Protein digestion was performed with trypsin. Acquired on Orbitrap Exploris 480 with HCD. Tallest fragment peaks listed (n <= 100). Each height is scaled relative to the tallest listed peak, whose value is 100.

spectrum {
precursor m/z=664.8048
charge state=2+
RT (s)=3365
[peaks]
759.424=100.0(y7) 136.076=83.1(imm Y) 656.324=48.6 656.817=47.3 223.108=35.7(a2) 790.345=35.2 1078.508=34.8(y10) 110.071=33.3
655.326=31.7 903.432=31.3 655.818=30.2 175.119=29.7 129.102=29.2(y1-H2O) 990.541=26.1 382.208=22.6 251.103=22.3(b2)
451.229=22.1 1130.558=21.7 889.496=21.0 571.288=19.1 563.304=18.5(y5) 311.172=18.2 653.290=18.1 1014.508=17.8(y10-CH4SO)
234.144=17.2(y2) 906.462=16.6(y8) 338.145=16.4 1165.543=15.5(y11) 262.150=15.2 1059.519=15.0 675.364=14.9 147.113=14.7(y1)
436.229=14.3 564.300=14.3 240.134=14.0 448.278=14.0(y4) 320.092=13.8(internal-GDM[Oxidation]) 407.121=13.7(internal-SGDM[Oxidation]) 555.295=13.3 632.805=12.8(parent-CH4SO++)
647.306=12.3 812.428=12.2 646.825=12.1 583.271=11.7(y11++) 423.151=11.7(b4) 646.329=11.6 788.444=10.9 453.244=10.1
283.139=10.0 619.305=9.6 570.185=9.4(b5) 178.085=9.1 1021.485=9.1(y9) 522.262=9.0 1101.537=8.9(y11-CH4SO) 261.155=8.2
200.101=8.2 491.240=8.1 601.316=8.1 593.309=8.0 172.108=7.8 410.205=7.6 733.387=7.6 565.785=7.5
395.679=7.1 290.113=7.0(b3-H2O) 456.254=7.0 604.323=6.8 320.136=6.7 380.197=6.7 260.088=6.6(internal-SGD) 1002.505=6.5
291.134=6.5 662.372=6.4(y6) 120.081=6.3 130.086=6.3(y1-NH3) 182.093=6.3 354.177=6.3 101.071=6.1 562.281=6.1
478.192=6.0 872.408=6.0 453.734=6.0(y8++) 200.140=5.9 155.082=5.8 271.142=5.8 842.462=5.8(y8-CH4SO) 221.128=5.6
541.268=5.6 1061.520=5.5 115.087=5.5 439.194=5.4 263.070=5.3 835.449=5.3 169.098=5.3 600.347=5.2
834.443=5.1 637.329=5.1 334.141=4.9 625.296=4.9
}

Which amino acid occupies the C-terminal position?
Residue: lysine (K).

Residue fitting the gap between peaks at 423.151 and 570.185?
Between the peaks lies a gap of 147.034, matching methionine (M) with oxidation, for which the residue mass is 147.035.

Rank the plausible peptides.
YSGDM[Oxidation]PVDTLSK
Confidence: near certain